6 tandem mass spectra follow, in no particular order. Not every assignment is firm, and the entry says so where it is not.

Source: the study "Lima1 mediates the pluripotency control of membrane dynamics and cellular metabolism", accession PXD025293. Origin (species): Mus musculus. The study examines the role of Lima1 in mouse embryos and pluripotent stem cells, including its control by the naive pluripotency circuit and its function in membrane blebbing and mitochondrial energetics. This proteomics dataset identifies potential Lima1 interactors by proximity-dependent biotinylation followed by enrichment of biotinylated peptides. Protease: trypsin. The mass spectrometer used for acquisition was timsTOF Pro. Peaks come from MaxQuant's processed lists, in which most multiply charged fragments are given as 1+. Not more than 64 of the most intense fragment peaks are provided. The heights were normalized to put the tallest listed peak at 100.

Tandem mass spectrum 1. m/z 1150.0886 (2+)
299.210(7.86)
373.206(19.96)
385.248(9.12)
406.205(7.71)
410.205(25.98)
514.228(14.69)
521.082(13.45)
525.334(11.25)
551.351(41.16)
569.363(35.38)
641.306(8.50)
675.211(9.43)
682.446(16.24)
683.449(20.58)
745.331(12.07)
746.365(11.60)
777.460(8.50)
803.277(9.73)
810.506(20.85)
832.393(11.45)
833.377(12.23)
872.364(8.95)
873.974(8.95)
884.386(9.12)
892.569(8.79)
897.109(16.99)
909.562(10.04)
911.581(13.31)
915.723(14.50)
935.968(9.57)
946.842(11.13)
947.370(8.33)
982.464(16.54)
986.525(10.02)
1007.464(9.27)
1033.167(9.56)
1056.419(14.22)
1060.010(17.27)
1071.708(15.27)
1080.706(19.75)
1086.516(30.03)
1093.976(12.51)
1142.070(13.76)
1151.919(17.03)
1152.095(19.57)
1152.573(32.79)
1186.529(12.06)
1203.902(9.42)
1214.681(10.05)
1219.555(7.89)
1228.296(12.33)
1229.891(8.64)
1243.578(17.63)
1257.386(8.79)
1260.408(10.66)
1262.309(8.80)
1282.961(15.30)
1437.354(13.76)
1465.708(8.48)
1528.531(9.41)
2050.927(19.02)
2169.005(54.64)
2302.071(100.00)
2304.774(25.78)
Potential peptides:
* LATVALLQVM(+15.99)GTPGVSEQDPEK [0.90]
Organism: Mus musculus
Observed mass: 2298.163 Da
Order not fixed by the main ion series: L1-V4, A5-L6, G11-T12, P13-S16, E17-D19, P20-K22
Fragment matches:
- 373.206: y3
- 745.331: y6
- 1243.578: y12
- 385.248: b4
- 569.363: b6
- 682.446: b7
- 810.506: b8
- 909.562: b9
- 1214.681: b12
- 551.351: b6-18

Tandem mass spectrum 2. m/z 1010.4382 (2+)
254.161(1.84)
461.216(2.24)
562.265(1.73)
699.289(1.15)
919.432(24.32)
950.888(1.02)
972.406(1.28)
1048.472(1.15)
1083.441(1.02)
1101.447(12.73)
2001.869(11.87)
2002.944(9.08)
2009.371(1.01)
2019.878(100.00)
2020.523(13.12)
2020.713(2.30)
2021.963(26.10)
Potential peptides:
* REEEFDLFMRMDMDR [0.60]
* something unlisted [0.40]
Observed mass: 2018.862 Da
Fragment matches:
- 1101.447: y8
- 919.432: b7
- 1083.441: y8-18
- 1048.472: b8-18
- 2019.878: prec

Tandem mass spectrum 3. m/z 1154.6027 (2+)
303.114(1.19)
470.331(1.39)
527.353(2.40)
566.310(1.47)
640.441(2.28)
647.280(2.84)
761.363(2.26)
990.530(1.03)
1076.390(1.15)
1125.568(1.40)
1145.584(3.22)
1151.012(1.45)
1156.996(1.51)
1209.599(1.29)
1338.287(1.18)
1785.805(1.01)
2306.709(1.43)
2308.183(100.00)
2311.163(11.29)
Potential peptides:
* AC(+57.02)ASTGVIMSVNNSLYLGPILK [0.60]
* something unlisted [0.40]
Observed mass: 2307.191 Da
Fragment matches:
- 470.331: y4
- 527.353: y5
- 640.441: y6
- 303.114: b3
- 647.280: b7
- 1145.584: prec-18^2
- 2308.183: prec

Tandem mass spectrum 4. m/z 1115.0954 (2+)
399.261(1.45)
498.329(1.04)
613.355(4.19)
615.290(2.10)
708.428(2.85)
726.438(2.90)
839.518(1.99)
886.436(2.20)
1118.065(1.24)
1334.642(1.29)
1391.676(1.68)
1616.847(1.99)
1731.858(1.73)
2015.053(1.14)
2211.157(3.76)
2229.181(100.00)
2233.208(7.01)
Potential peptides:
* TIAIVDLIGGYNIGTISHESR [0.90]
Organism: Mus musculus
Observed mass: 2228.176 Da
Order not fixed by the main ion series: T1-I2, A3-I4, G9-I13, G14-I16, S17-R21
Fragment matches:
- 615.290: y5
- 886.436: y8
- 1616.847: y15
- 1731.858: y16
- 2015.053: y19
- 399.261: b4
- 498.329: b5
- 613.355: b6
- 726.438: b7
- 839.518: b8
- 708.428: b7-18
- 2229.181: prec

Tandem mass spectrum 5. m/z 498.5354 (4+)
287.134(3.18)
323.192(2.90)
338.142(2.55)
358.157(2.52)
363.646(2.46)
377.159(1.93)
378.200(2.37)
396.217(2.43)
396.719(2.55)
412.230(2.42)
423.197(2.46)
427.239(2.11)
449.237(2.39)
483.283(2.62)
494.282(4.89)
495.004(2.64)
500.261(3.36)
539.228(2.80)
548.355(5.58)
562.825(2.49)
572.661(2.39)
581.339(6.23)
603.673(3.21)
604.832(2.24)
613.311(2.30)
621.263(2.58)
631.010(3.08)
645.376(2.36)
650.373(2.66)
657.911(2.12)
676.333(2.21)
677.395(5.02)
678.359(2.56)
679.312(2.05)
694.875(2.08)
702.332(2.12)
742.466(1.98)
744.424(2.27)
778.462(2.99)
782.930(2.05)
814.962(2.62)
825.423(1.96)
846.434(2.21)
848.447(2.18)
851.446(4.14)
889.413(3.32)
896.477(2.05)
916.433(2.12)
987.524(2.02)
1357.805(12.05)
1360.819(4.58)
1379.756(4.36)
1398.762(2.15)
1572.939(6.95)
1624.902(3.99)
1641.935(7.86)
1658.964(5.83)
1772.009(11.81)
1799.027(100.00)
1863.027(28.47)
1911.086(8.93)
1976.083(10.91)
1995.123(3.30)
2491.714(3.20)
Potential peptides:
* KGM(+15.99)SGRPTRTLIEFLLR [0.90]
Organism: Mus musculus
Observed mass: 1990.112 Da
Order not fixed by the main ion series: G2-M3, S4-R9, T10-I12, F14-R17
Fragment matches:
- 548.355: y4
- 677.395: y5
- 1658.964: y14
- 1863.027: y16
- 987.524: b9
- 1641.935: y14-17
- 1799.027: b16-18
- 494.282: prec-17^4
- 412.230: internal GRPT

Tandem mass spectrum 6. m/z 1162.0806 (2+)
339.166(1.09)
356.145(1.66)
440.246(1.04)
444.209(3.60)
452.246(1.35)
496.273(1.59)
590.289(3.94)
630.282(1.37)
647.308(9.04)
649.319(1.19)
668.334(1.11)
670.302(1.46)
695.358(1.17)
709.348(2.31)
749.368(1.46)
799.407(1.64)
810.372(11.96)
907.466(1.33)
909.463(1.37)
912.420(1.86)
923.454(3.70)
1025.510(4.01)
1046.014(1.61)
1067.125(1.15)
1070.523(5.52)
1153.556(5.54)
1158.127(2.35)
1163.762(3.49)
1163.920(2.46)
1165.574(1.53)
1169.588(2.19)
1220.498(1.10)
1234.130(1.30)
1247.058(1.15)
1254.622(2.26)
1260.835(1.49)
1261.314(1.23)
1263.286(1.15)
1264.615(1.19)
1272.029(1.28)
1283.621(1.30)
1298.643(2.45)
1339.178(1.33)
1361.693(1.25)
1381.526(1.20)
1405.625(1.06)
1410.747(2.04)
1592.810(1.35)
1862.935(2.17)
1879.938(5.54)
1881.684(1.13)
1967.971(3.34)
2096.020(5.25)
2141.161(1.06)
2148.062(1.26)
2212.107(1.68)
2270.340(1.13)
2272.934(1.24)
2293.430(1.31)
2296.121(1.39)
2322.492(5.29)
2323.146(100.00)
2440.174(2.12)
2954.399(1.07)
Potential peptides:
* NLESPEELIEVFIYGSQNNK [0.99]
Organism: Mus musculus
Observed mass: 2322.147 Da
Order not fixed by the main ion series: N1-L2, E3-S4, P5-E6, E7-L8, S16-K20
Fragment matches:
- 590.289: y5
- 647.308: y6
- 810.372: y7
- 923.454: y8
- 1070.523: y9
- 1169.588: y10
- 1298.643: y11
- 1879.938: y16
- 2096.020: y18
- 444.209: b4
- 670.302: b6
- 912.420: b8
- 1025.510: b9
- 630.282: y6-17
- 339.166: b3-18
- 1153.556: prec-17^2
- 2323.146: prec
- 356.145: internal PEE